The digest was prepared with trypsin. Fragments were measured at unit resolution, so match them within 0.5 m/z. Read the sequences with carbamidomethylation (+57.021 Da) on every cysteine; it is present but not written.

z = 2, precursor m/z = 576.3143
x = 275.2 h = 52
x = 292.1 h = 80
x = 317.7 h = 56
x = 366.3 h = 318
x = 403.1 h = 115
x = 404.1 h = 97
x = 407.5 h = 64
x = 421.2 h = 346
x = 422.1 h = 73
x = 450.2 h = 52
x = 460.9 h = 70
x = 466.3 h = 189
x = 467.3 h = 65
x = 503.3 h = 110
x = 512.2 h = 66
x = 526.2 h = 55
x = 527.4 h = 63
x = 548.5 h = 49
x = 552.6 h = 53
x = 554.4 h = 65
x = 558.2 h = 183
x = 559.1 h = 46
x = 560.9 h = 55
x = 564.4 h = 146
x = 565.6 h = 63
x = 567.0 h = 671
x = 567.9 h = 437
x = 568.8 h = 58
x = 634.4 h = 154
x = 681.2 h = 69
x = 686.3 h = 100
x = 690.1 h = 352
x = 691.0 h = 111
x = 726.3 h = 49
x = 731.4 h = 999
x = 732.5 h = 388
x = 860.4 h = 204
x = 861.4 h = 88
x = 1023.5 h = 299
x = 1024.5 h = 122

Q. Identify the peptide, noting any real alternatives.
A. KYEPPAPPPR 99%

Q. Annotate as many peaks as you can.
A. b2-NH3 = 275.2, b2 = 292.1, y6++ = 317.7, y7++ = 366.3, b3-H2O = 403.1, b3 = 421.2, b3 M+1 = 422.1, y4 = 466.3, y4 M+1 = 467.3, y9-H2O++ = 503.3, y9++ = 512.2, parent-H2O++ = 567.0, y6 = 634.4, b6 = 686.3, y7 = 731.4, y7 M+1 = 732.5, y8 = 860.4, y8 M+1 = 861.4, y9 = 1023.5, y9 M+1 = 1024.5

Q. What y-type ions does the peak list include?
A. y4, y6, y7, y8 and y9.

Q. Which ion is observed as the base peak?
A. The peak at m/z 731.4 comes from y7, that is, the last 7 residues (PPAPPPR), charge 1+.

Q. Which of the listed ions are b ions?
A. b2, b3 and b6.